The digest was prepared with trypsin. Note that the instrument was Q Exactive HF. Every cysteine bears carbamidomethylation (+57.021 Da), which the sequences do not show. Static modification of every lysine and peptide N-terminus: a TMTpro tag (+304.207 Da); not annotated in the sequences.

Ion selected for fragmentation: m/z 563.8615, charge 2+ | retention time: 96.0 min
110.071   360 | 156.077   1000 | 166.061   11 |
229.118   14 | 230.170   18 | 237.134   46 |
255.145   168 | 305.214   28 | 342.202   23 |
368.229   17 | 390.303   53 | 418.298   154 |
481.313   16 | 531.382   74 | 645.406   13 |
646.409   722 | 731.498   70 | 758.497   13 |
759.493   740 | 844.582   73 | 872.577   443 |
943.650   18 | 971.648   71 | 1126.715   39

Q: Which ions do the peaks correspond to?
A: 156.08 y1 +H, 255.15 y2 +V, 368.23 y3 +L, 481.31 y4 +L, 418.30 b1 +I, 531.38 b2 +L, 646.41 b3 +D, 759.49 b4 +L, 872.58 b5 +L, 971.65 b6 +V, 237.13 y2-H2O, 390.30 a1, 731.50 a4, 844.58 a5, 943.65 a6, 1126.72 prec, 229.12 internal LD, 342.20 internal LDL, 110.07 immonium H, 305.21 tag ion

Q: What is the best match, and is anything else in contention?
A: ILDLLVH
How sure: 98%

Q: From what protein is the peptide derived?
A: Plasma membrane calcium-transporting ATPase 3 (Atp2b3, Q64568), residues 508 to 514; number of other genes with the same peptide: 2.